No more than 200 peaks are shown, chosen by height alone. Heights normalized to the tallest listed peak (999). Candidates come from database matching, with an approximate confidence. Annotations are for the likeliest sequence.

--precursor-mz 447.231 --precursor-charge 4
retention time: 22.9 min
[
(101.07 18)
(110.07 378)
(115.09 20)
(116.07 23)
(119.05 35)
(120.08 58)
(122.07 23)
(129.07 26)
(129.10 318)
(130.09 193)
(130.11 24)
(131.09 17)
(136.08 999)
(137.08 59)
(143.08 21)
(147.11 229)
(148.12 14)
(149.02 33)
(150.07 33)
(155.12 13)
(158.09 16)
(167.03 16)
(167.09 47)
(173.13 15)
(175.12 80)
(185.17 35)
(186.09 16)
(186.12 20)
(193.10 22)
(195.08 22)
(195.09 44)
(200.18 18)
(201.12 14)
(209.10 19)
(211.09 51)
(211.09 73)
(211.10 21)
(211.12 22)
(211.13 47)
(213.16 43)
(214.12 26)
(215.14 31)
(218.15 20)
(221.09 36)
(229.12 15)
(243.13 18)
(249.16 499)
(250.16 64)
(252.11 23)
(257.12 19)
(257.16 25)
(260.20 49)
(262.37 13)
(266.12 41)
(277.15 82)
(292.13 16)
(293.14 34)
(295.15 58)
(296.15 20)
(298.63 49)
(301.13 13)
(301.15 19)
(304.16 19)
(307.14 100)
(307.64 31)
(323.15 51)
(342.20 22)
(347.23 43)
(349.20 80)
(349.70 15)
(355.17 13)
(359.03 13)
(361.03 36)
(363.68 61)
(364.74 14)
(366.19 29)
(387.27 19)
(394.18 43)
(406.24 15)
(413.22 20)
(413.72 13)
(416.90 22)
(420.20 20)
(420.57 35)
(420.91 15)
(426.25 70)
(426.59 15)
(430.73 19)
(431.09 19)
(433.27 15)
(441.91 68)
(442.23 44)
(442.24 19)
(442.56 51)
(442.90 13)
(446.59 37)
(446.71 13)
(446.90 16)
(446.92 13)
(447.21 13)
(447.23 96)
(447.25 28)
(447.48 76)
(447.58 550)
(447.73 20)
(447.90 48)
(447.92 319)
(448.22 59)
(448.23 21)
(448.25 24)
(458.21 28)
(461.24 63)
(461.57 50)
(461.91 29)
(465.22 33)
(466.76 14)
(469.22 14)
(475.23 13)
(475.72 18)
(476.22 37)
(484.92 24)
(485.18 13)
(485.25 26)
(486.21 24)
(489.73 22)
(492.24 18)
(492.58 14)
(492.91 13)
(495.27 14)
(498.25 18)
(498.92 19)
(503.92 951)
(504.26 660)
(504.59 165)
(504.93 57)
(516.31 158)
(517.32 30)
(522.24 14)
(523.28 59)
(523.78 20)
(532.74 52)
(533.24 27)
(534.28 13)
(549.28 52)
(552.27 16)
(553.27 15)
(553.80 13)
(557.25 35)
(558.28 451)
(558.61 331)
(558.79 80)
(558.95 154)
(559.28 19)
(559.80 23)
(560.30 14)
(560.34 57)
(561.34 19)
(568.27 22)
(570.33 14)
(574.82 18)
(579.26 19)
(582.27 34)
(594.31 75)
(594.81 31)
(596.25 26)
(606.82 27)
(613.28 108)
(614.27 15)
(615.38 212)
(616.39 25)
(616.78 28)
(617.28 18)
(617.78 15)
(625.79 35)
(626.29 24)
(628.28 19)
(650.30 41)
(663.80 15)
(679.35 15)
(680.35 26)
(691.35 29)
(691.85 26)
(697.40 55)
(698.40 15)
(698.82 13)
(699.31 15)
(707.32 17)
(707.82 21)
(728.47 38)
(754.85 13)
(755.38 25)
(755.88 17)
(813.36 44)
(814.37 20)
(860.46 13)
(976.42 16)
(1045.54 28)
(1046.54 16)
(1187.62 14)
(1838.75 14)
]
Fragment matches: [(147.11, "y(1) +K"), (260.20, "y(2) +I"), (347.23, "y(3) +S"), (560.34, "y(5) +NV"), (697.40, "y(6) +H"), (349.20, "y(6)^2"), (860.46, "y(7) +Y"), (430.73, "y(7)^2"), (1045.54, "y(10) +GGA"), (523.28, "y(10)^2"), (558.79, "y(11)^2 +A"), (1187.62, "y(12) +A"), (594.31, "y(12)^2"), (442.23, "y(13)^3 +H"), (691.35, "y(14)^2 +G"), (461.24, "y(14)^3"), (484.92, "y(15)^3 +A"), (755.38, "y(16)^2 +G"), (503.92, "y(16)^3"), (558.28, "y(17)^3 +Y"), (277.15, "b(2) +LY"), (129.10, "y(1)-H2O"), (130.09, "y(1)-NH3"), (215.14, "y(4)-NH3^2"), (754.85, "b(16)-H2O^2"), (249.16, "a(2)"), (447.23, "p^4"), (101.07, "int. GA-CO"), (115.09, "int. AA-CO"), (129.07, "int. GA"), (143.08, "int. AA"), (167.09, "int. GH-CO"), (173.13, "int. SI-CO"), (186.09, "int. GAG"), (186.12, "int. NV-CO"), (193.10, "int. YG-CO"), (195.09, "int. GH"), (201.12, "int. SI"), (209.10, "int. HA"), (214.12, "int. NV"), (221.09, "int. YG"), (252.11, "int. HN"), (257.12, "int. AAGG"), (266.12, "int. AGH"), (292.13, "int. YGA"), (301.13, "int. YH"), (301.15, "int. NVS"), (323.15, "int. GAGH"), (486.21, "int. AYHN"), (110.07, "immonium H"), (136.08, "immonium Y"), (130.11, "y(1)-H2O+i"), (131.09, "y(1)-NH3+i"), (137.08, "immonium Y+i"), (148.12, "y(1)+i"), (250.16, "a(2)+i"), (349.70, "y(6)^2+i"), (442.56, "y(13)^3+i"), (442.90, "y(13)^3+2i"), (447.48, "p^4+i"), (447.73, "p^4+2i"), (461.57, "y(14)^3+i"), (461.91, "y(14)^3+2i"), (485.25, "y(15)^3+i"), (504.26, "y(16)^3+i"), (504.59, "y(16)^3+2i"), (504.93, "y(16)^3+3i"), (523.78, "y(10)^2+i"), (558.61, "y(17)^3+i"), (558.95, "y(17)^3+2i"), (559.28, "y(17)^3+3i"), (561.34, "y(5)+i"), (594.81, "y(12)^2+i"), (691.85, "y(14)^2+i"), (698.40, "y(6)+i"), (755.88, "y(16)^2+i"), (1046.54, "y(10)+i")]
Ranking:
* LYGAGHAAGGAYHNVSIK [99%]
Formula: C80H120N24O23; Matched intensity: 63%; Bonds covered: 14 of 17; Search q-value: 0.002; From protein: Uncharacterized protein YhbF (yhbF, P39133); Position in protein: 11-28; Residues whose order the peaks leave open: G9-A11, N14-V15

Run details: Taxon: Bacillus subtilis subsp. subtilis str. 168. The sample: strain: 168; material: cell debris (insoluble fraction); treatment: in-cell crosslinking with DSSO; fraction: SCX 17-21. Protease for the digest: trypsin. Which instrument? Q Exactive HF.